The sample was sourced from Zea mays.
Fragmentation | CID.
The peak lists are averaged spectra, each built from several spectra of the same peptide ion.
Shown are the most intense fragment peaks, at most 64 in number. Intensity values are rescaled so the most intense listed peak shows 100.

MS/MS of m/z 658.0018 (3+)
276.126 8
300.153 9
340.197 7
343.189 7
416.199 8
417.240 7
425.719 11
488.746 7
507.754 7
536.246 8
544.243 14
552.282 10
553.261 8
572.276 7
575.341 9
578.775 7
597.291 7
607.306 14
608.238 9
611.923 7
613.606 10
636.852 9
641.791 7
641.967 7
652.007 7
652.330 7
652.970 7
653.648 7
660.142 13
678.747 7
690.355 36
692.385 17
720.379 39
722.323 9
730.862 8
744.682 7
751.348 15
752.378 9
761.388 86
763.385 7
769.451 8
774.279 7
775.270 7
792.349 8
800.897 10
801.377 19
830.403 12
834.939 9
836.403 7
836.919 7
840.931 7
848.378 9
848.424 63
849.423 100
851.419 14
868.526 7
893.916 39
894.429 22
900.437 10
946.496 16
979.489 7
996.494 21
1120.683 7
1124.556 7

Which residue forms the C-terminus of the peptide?
K, lysine.

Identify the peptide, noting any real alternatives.
  KLDSYLEFQSAN(+0.98)SDLLK (very strong)

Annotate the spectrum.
{"y5": 575.341, "y6": 690.355, "y7": 761.388, "y8": 848.424, "y9^2": 488.746, "b5": 607.306, "b6": 720.379, "b7": 849.423, "b8": 996.494, "b9": 1124.556, "b11^2": 641.791, "y8-H2O": 830.403, "y8-NH3^2": 416.199, "y10-H2O^2": 553.261, "b8-NH3": 979.489, "b10-H2O^2": 597.291, "b15-NH3^2": 848.378, "a6": 692.385, "parent-H2O^3": 652.007, "parent-NH3^3": 652.330, "internal FQ": 276.126}

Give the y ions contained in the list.
y5, y6, y7, y8 and y9.

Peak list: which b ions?
b5, b6, b7, b8, b9 and b11.

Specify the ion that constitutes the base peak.
The annotation at m/z 849.423 is b7, which stands for the first 7 residues (KLDSYLE), charge 1+.